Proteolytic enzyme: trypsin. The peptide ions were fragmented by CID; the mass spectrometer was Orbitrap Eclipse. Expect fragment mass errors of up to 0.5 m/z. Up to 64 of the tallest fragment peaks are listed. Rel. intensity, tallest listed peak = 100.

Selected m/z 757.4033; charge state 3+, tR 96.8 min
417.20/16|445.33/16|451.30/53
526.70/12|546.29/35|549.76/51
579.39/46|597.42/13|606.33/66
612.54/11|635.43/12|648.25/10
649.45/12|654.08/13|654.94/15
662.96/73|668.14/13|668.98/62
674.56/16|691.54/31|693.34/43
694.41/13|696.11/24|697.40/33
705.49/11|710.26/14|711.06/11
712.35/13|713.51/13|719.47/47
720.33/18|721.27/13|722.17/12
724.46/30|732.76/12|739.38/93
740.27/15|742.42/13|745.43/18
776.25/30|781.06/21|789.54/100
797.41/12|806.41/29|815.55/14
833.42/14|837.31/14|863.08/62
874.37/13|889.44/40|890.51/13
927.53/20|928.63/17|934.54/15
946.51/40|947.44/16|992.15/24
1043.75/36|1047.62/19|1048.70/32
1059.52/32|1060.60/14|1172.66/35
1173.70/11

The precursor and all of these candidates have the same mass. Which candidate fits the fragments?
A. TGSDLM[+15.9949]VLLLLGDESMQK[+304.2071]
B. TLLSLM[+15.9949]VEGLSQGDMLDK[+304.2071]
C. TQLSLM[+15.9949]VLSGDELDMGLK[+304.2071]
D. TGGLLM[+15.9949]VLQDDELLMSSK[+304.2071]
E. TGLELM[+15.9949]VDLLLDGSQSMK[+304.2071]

Choose A, TGSDLM[+15.9949]VLLLLGDESMQK[+304.2071].

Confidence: 99%
Explained peaks: y1 at 451.30 | y7++ at 549.76 | y2 at 579.39 | b12-H2O++ or y8++ at 606.33 | y9++ at 662.96 | y10++ at 719.47 | y11++ at 776.25 | b15++ at 781.06 | y4 at 797.41 | b8 at 833.42 | b9 at 946.51 | b9 M+1 at 947.44 | b10 at 1059.52 | b10 M+1 at 1060.60 | b11 at 1172.66 | b11 M+1 at 1173.70